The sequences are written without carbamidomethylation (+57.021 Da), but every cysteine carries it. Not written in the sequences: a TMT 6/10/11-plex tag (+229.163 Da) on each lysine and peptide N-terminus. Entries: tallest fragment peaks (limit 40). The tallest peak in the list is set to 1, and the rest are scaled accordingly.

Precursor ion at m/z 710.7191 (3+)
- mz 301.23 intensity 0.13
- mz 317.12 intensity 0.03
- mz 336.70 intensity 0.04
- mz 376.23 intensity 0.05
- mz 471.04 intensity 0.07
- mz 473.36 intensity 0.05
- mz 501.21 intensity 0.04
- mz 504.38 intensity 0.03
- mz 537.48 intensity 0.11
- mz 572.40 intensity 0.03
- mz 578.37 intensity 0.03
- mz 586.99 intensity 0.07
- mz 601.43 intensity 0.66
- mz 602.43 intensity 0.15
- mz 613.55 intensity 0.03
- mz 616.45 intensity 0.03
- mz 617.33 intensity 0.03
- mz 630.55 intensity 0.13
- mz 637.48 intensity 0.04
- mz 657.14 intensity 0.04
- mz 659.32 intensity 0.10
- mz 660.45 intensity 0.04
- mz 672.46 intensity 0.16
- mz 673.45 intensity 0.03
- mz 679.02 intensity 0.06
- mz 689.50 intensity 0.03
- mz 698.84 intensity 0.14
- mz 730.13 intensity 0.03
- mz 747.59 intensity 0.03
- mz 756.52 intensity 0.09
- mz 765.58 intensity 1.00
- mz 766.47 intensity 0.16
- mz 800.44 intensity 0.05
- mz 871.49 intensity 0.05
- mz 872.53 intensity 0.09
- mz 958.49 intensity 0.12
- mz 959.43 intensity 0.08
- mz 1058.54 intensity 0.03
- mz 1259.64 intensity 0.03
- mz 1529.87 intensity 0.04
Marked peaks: y1 = 376.23 | y2 = 504.38 | y3 = 601.43 | y3++ = 301.23 | y4 = 672.46 | y4++ = 336.70 | y5 = 800.44 | y9++ = 586.99 | y10++ = 637.48 | b1 = 317.12 | b5 = 659.32 | b8 = 958.49 | b13++ = 730.13 | b14 = 1529.87 | b14++ = 765.58 | y8-NH3 = 1058.54 | y11-H2O++ = 679.02 | b14-H2O++ or b6 = 756.52 | y3 13C = 602.43 | b5 13C = 660.45 | y4 13C = 673.45 | b8 13C = 959.43
Best match: SPGSTPTTPTSSQAPQK (99%)
Modified residues: only the fixed ones
Chemical formula: C85[13C]8H154N22[15N]2O32
Intensity explained: 73%
Protein: Nuclear pore complex protein Nup214 (NUP214, P35658)
Residues: 430-446
Taxon: Homo sapiens
Observed mass: 2129.135 Da
Order taken from the database: P2-T5, P6-T7, P9-S12

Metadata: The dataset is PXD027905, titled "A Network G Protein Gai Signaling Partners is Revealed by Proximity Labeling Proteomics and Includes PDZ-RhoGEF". The sample under study is from Homo sapiens. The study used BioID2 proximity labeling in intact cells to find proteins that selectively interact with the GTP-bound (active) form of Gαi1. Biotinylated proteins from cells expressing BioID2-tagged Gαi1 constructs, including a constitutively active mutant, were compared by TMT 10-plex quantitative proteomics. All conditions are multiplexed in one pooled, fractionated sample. The peptides come from proteins digested with trypsin. The instrument in this experiment was Orbitrap Fusion; ions were fragmented by CID. Fragment m/z values are accurate only to about 0.5.